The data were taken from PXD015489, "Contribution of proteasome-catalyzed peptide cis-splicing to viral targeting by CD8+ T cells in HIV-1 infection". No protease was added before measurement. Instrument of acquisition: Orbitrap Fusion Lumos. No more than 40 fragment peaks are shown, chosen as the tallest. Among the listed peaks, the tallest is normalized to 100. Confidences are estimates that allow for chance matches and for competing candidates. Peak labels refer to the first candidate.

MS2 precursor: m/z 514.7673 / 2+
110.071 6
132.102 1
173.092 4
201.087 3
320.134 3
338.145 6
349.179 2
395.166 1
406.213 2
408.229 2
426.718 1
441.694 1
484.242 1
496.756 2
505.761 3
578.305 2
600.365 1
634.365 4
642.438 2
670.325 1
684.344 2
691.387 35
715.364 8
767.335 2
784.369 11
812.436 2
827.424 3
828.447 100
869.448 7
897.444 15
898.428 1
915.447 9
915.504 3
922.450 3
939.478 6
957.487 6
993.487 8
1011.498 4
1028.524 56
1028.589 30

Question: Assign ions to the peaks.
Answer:
mz,ion
110.071,imm(H)
132.102,y1
173.092,a2
201.087,b2
320.134,b3-H2O
338.145,b3
395.166,b4
406.213,y7-NH3^2
505.761,precursor-H2O^2
634.365,y5
691.387,y6
828.447,y7
939.478,y8-H2O
957.487,y8
1028.524,precursor

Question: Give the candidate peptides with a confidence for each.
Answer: AEHGARFQI
P(correct): 99%
Not ruled out: n/a

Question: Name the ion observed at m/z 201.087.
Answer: Peak at m/z 201.087, assigned b2: the first 2 residues (AE), charge 1+.

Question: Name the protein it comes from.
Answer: T-cell immunoreceptor with Ig and ITIM domains (TIGIT, Q495A1), residues 132 to 140.